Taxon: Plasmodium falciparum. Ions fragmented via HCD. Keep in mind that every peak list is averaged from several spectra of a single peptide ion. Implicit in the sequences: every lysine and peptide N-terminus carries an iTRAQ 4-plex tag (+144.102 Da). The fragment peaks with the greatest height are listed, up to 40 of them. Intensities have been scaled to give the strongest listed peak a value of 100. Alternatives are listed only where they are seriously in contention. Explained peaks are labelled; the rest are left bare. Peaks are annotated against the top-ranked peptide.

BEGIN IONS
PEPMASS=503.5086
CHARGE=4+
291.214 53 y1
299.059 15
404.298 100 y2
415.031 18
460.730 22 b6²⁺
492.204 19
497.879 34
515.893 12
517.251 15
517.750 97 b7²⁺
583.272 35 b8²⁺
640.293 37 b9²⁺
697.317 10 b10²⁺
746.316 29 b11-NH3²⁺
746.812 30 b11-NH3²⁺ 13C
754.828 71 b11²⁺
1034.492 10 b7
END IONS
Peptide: DKSDADNMNNDVIK
Confidence: almost certain, 99%
Could also be: none
Formula: C74[13C]9H139N22[15N]3O30S; Calculated monoisotopic mass: 2010.0053 Da; Cleavages seen: 8 of 13; Order taken from the database: D1-D6